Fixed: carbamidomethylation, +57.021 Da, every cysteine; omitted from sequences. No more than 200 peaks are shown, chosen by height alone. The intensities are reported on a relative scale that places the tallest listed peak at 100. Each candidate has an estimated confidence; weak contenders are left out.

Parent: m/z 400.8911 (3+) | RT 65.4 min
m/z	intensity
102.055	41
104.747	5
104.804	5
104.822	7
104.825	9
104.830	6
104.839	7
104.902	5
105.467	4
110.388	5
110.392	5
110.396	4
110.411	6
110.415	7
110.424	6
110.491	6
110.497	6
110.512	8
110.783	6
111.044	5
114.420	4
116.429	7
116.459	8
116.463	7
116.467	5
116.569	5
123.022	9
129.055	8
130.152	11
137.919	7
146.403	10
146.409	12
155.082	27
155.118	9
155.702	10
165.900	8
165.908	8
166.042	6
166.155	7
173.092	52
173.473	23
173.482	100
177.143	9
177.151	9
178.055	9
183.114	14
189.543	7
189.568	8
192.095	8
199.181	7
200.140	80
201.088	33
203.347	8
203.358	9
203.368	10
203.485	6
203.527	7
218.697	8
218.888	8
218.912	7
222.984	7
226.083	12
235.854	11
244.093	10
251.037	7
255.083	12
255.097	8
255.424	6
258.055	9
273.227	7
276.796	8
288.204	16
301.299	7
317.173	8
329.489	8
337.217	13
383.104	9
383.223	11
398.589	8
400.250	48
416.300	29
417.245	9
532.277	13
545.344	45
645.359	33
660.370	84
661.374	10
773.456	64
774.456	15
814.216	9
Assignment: AENILDELRK (prob. 0.98)
PTMs: none | Formula: C51H89N15O18 | Mass error: +0.4 ppm | Intensity explained: 35% | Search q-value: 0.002 | Order taken from the database: A1-E2, N3-I4, L8-K10
Interpreted peaks: 102.055 E immonium | 173.092 a2 | 200.140 y3-NH3++ | 201.088 b2 | 416.300 y3 | 545.344 y4 | 660.370 y5 | 661.374 y5 iso1 | 773.456 y6 | 774.456 y6 iso1

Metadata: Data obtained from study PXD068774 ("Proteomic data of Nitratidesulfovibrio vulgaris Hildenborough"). Taxonomy: Nitratidesulfovibrio vulgaris str. Hildenborough. Sample details: strain: Hildenborough DSM 644; material: whole cell pellet; treatment: no sulfamethoxazole; dose: 0 µM; medium: hydrogen, acetate, sulfate; time: day 31, late stationary phase; extract: tryptic digest of crude extract. Proteolysis: trypsin. MS2 spectra: HCD, acquired on Orbitrap Fusion.